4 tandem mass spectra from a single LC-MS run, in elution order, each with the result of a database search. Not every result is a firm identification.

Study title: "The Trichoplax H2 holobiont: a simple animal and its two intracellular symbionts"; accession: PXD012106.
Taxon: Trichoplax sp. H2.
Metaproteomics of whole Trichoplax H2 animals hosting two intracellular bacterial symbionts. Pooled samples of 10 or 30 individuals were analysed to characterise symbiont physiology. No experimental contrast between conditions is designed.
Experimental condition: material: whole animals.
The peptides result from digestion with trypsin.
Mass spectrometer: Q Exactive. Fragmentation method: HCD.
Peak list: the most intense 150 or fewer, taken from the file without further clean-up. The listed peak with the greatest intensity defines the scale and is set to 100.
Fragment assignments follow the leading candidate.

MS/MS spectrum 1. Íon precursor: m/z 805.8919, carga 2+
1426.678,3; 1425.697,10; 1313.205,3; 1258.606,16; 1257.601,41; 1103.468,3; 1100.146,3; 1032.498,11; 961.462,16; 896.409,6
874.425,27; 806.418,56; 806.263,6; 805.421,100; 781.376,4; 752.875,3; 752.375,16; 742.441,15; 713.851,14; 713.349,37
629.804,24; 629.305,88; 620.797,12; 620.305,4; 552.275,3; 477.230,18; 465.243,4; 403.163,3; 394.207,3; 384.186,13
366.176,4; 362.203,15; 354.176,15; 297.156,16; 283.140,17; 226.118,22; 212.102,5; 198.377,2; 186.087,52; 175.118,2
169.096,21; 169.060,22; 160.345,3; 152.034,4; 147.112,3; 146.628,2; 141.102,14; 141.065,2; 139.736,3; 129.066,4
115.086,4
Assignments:
629.305 → y12^2
186.087 → b2
1257.601 → y12
713.349 → y14^2
874.425 → y8
629.804 → y12^2 iso1
226.118 → internal QP
169.060 → b2-17
169.096 → internal PA
477.230 → y4
283.140 → b3
297.156 → internal QPA
1258.606 → y12 iso1
961.462 → y9
362.203 → y3
354.176 → b4
141.102 → internal PA-28
713.851 → y14^2 iso1
384.186 → internal PQAS
620.797 → y12-17^2
1032.498 → y10
1425.697 → y14
620.305 → y12-18^2
465.243 → internal PAPQA
394.207 → internal QPAP
552.275 → internal PAPQAS
147.112 → y1
Best candidate: GQPAPQASPSNVN[Deamidated]TNK
Posterior probability: 0.95
Theoretical neutral mass: 1609.7696 Da; Precursor error: -0.2 ppm; Explained intensity: 67%; Residues the ladder does not order: G1-Q2, P5-Q6, P9-V12, T14-N15

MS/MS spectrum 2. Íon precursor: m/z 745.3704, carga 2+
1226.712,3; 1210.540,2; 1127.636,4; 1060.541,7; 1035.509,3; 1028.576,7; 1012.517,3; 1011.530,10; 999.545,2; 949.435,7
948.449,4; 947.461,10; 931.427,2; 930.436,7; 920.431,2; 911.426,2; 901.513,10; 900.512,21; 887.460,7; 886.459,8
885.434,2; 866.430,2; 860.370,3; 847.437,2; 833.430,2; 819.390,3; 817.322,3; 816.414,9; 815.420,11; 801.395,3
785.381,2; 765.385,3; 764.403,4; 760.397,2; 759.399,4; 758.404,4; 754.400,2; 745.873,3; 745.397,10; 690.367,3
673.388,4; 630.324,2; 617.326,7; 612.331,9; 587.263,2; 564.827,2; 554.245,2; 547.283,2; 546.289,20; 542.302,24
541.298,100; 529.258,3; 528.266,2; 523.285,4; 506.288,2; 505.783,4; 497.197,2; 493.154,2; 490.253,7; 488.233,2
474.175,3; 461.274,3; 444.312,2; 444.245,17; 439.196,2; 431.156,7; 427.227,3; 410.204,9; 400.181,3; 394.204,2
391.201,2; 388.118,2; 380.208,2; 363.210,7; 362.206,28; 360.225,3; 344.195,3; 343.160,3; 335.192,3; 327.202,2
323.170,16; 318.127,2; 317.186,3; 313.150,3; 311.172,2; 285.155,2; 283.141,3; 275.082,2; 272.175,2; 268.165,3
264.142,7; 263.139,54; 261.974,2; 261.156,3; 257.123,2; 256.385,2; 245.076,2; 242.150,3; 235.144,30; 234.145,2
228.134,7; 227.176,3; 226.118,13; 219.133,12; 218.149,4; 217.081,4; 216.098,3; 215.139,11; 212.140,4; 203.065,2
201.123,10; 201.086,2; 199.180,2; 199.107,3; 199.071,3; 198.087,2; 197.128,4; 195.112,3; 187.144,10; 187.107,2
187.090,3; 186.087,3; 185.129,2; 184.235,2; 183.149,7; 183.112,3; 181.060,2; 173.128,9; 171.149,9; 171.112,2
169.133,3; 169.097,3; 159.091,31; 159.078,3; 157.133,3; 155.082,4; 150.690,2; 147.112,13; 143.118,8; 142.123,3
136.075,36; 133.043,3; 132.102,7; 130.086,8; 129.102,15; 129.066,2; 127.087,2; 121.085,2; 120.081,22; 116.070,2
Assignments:
541.298 → y5
542.302 → y5 iso1
444.245 → y4
323.170 → internal PPQ
219.133 → y2
201.123 → b2
612.331 → y6
410.204 → internal PPQS
173.128 → a2
132.102 → y1
523.285 → y5-18
1012.517 → y10-18
242.150 → internal GLA
313.150 → internal PQS
183.112 → b2-18
Best candidate: LSEEM[Oxidation]TGLAPPQSL picked at isotope +1
Posterior probability: 0.80

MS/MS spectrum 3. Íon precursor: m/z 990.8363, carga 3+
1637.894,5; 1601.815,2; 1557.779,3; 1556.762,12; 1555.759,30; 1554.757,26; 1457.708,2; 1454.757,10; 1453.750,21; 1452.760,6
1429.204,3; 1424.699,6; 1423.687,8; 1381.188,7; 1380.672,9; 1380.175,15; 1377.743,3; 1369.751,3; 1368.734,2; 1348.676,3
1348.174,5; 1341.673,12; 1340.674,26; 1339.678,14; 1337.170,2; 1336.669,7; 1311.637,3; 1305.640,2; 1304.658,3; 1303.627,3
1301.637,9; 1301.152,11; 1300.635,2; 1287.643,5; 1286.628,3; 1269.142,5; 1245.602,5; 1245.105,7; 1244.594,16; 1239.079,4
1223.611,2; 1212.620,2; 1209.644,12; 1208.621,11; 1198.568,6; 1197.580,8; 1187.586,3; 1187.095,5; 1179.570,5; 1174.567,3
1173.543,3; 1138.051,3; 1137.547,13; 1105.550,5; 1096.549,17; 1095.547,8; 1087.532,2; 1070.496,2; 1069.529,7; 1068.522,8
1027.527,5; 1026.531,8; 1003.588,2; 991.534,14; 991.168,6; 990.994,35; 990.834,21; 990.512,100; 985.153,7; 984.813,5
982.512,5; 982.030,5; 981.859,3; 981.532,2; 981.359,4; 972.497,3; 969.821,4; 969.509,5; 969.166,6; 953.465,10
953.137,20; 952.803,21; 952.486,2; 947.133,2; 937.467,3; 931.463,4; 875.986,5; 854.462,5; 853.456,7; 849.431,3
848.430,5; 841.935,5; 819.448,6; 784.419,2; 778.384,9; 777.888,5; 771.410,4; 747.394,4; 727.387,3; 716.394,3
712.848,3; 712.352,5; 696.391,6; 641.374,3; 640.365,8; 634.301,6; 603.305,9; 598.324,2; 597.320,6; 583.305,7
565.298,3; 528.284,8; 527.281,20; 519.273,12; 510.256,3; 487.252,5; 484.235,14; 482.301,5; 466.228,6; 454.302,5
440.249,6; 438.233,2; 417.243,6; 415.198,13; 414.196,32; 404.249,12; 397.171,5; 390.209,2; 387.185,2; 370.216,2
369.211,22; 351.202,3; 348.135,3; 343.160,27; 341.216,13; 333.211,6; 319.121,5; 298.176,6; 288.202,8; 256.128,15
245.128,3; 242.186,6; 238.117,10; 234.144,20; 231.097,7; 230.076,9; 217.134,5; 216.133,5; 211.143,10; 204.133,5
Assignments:
1555.759 → y14 iso1
1554.757 → y14
369.211 → b4
952.803 → y26^3
234.144 → y2
953.137 → y26^3 iso1
1244.594 → y22^2
1380.175 → y25^2
256.128 → internal PSA
1137.547 → y20^2
341.216 → a4
404.249 → y4
1556.762 → y14 iso2
519.273 → y5
1301.152 → y23^2
211.143 → b2
953.465 → y26^3 iso2
238.117 → internal PSA-18
778.384 → y14^2 iso1
1380.672 → y25^2 iso1
1068.522 → y10
1197.580 → y11
1245.105 → y22^2 iso1
583.305 → internal PSALDV
1069.529 → y10 iso1
1336.669 → y24^2
985.153 → prec-17^3 iso1
597.320 → b6
333.211 → y3
298.176 → b3
696.391 → b7
969.166 → prec-64^3
634.301 → y6
777.888 → y14^2
1179.570 → y11-18
1245.602 → y22^2 iso2
984.813 → prec-17^3
1187.095 → y21^2
1348.174 → y25-64^2
841.935 → y15^2
216.133 → y2-18
1269.142 → y23-64^2
454.302 → a5
487.252 → internal PFLE
482.301 → b5
1105.550 → y20-64^2
848.430 → y8
747.394 → y7
1348.676 → y25-64^2 iso1
1304.658 → y24-64^2
849.431 → y8 iso1
351.202 → b4-18
1138.051 → y20^2 iso1
1557.779 → y14 iso3
1457.708 → y13
1223.611 → b12-64
370.216 → b4 iso1
1337.170 → y24^2 iso1
387.185 → internal SALD
598.324 → b6 iso1
Best candidate: IPSALDVTN[Deamidated]DM[Oxidation]LKPFLEGYTLDDAVSK picked at isotope +1
Posterior probability: 0.55
Other candidates: IPSALDVTNDM[Oxidation]LKPFLEGYTLDDAVSK picked at isotope +2 - 0.35

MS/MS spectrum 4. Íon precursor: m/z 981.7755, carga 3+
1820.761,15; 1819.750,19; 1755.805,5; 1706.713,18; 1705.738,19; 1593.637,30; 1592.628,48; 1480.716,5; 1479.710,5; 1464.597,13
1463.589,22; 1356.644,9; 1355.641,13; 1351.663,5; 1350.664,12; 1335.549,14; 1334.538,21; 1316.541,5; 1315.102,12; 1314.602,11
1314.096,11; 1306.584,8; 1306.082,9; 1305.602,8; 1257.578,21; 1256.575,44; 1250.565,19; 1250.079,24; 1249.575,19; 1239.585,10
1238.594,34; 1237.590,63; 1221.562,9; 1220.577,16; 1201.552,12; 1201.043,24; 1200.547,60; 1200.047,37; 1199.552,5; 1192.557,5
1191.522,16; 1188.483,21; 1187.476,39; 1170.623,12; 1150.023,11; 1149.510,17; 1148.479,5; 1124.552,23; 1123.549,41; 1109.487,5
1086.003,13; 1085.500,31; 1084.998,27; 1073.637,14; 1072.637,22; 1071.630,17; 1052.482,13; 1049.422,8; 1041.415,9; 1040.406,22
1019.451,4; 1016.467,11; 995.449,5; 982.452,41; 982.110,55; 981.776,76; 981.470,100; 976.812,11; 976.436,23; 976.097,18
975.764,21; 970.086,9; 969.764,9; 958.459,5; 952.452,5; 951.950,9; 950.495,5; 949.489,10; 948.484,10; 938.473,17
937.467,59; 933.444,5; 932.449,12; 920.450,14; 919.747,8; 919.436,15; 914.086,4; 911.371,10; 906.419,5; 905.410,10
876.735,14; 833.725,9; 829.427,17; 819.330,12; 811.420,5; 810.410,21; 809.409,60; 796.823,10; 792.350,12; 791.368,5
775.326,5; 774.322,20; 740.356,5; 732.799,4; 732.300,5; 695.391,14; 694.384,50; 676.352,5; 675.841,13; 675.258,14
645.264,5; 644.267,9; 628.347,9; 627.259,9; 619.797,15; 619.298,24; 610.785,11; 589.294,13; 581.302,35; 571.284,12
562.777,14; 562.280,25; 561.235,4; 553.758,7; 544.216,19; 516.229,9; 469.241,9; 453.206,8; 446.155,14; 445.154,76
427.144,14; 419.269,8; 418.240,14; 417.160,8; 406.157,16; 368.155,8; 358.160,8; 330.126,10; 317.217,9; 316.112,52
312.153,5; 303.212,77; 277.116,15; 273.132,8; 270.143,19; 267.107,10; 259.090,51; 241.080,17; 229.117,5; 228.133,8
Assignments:
303.212 → y2
445.154 → b4
1237.590 → y9
809.409 → y6
1200.547 → y18^2 iso1
937.467 → y7
316.112 → b3
259.090 → internal EE
694.384 → y5
1592.628 → b13
1123.549 → y8
1187.476 → b10
1200.047 → y18^2
581.302 → y4
1238.594 → y9 iso1
1085.500 → y16^2 iso1
1593.637 → b13 iso1
1084.998 → y16^2
562.280 → y8^2
1250.079 → y19^2 iso1
1201.043 → y18^2 iso2
619.298 → y9^2
976.436 → prec-17^3 iso2
1124.552 → y8 iso1
1040.406 → b9
1463.589 → b12
1334.538 → b11
1188.483 → b10 iso1
810.410 → y6 iso1
975.764 → prec-17^3
544.216 → b5
1249.575 → y19^2
1819.750 → b15
976.097 → prec-17^3 iso1
1149.510 → y17^2
938.473 → y7 iso1
241.080 → internal EE-18
1220.577 → y9-17
406.157 → internal FEE
1191.522 → y18-17^2
1820.761 → b15 iso1
277.116 → internal EF
619.797 → y9^2 iso1
695.391 → y5 iso1
446.155 → b4 iso1
427.144 → b4-18
1335.549 → b11 iso1
562.777 → y8^2 iso1
418.240 → y3
1086.003 → y16^2 iso2
675.841 → y10^2
1464.597 → b12 iso1
1350.664 → y10
1315.102 → y20^2 iso2
1201.552 → y18^2 iso3
1314.096 → y20^2
610.785 → y9-17^2
1314.602 → y20^2 iso1
1016.467 → y15^2
330.126 → internal AEE
911.371 → b8
796.823 → b13^2
267.107 → internal EH
951.950 → y14^2
1041.415 → b9 iso1
627.259 → b6-18
516.229 → a5
469.241 → y7^2
228.133 → internal IN
368.155 → internal TEH
358.160 → internal EEV
417.160 → a4
553.758 → y8-17^2
1479.710 → y11
1480.716 → y11 iso1
1316.541 → b11-18
229.117 → internal EV
1755.805 → y13
952.452 → y14^2 iso1
740.356 → y11^2
811.420 → y6 iso2
1351.663 → y10 iso1
732.300 → b12^2
732.799 → b12^2 iso1
Best candidate: DAEEVTEHEFFEEINWQDLYDRK picked at isotope +1
Posterior probability: 0.99
Theoretical neutral mass: 2941.3042 Da; Explained intensity: 65%; Residues the ladder does not order: D1-E3, R22-K23